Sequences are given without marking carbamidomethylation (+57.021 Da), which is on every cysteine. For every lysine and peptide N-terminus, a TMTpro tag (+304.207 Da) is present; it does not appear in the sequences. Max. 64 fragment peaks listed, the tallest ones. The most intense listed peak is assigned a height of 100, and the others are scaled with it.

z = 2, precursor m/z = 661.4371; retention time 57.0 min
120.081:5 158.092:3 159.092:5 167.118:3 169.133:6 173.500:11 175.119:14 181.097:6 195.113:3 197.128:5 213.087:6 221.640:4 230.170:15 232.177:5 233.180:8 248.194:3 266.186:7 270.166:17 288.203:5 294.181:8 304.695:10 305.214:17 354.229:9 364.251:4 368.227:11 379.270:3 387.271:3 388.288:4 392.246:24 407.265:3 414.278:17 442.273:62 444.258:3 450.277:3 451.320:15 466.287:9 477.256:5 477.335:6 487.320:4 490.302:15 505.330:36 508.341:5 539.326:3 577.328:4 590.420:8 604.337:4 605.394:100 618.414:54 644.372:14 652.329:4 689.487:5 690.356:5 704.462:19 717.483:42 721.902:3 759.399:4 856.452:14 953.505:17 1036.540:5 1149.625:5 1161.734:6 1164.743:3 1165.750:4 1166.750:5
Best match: SILVPGK (50%); SLIVPGK (50%)
Precursor neutral mass: 1320.860 Da
Interpreted peaks under the best match:
451.320 → y1
508.341 → y2
605.394 → y3
704.462 → y4
392.246 → b1
505.330 → b2
618.414 → b3
717.483 → b4
487.320 → b2-H2O
364.251 → a1
477.335 → a2
590.420 → a3
689.487 → a4
169.133 → VP-CO internal
197.128 → VP internal
305.214 → tag ion

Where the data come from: The specimen is from Rattus norvegicus. The sample: material: whole brain. Protein cleavage by trypsin. For these measurements the instrument was Orbitrap Fusion and fragmentation was done by HCD.